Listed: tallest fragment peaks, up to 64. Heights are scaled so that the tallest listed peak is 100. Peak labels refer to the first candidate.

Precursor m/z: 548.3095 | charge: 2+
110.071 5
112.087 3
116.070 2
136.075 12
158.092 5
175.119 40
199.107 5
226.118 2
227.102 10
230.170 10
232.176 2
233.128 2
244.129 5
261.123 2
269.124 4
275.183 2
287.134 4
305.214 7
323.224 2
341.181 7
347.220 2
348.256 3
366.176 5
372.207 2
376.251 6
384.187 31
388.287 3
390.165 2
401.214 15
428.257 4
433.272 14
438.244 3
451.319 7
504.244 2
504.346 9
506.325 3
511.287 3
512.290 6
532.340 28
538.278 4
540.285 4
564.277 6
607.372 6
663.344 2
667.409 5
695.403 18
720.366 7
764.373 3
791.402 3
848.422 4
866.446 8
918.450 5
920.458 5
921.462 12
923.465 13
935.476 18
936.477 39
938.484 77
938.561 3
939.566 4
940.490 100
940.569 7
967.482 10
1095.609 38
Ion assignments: y1 at 175.119, y3 at 401.214, y4 at 564.277, y5 at 663.344, y6 at 720.366, b1 at 376.251, b2 at 433.272, b3 at 532.340, b4 at 695.403, y1-NH3 at 158.092, y2-NH3 at 287.134, y3-NH3 at 384.187, a1 at 348.256, a3 at 504.346, a4 at 667.409, p at 1095.609, YPE internal at 390.165, immonium R-NH3 at 112.087, immonium Y at 136.075, cleaved tag at 305.214
Call: [TMTpro]-AGVYPER (prob. 99%)
PTMs: a TMTpro tag on the N-terminus; Elemental formula: C43[13C]7H79N11[15N]2O14; Monoisotopic mass: 1094.6045 Da; Mass error: -0.0 ppm; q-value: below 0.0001; Source protein: Dynamin-1 (Dnm1, P39053); Protein positions: 623-629; Species: Mus musculus; Observed mass: 1094.604 Da

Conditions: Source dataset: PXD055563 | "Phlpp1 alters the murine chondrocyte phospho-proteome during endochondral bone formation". The material is from Mus musculus. Sample details: material: chondrocytes; extract: total protein (unenriched); fraction: 09. Digestion of the proteins employed trypsin. Spectrometer: Orbitrap Fusion Lumos.